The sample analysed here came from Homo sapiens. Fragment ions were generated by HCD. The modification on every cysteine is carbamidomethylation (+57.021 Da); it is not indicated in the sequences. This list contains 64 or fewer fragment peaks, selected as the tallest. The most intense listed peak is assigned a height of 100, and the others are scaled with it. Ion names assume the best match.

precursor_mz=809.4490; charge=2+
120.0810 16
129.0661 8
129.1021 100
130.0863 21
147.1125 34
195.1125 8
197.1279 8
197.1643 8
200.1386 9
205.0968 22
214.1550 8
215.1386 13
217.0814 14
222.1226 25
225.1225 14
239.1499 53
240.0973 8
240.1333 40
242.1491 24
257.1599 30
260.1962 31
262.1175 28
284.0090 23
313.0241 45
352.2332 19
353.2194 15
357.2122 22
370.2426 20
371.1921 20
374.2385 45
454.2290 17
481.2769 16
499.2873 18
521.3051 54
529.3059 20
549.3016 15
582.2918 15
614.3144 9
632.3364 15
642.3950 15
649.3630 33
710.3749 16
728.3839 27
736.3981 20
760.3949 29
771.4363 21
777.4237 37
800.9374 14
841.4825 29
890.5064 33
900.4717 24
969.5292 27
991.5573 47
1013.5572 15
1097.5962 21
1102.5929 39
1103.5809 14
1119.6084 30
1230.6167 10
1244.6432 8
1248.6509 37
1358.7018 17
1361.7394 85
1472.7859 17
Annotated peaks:
y1-H2O: 129.1021
y11: 1361.7394
y4: 521.3051
b2-H2O: 239.1499
y8: 991.5573
y3: 374.2385
b2-NH3: 240.1333
y9-NH3: 1102.5929
y10: 1248.6509
y6: 777.4237
y1: 147.1125
y5: 649.3630
y7: 890.5064
y2: 260.1962
b2: 257.1599
y9: 1119.6084
b7: 841.4825
y6-NH3: 760.3949
FN internal: 262.1175
b6: 728.3839
b8: 969.5292
QL internal: 242.1491
y3-NH3: 357.2122
y1-NH3: 130.0863
b9: 1097.5962
QLE internal: 371.1921
b12(2+): 736.3981
b3: 370.2426
b3-H2O: 352.2332
b4: 499.2873
y12-NH3: 1472.7859
b11: 1358.7018
imm(F): 120.0810
b4-H2O: 481.2769
b6-H2O: 710.3749
b9(2+): 549.3016
b3-NH3: 353.2194
y5-NH3: 632.3364
p-NH3(2+): 800.9374
TL internal: 215.1386
b10-NH3(2+): 614.3144
b10: 1244.6432
TL-H2O internal: 197.1279
QL-CO internal: 214.1550
Top hit: KQLEQTLQQFNIK
P(correct): 99%
Runners-up: none
Modifications: none | Explained intensity: 79% | From protein: Arfaptin-2 (ARFIP2, P53365) | Precursor neutral mass: 1616.883 Da | Order taken from the database: K1-Q2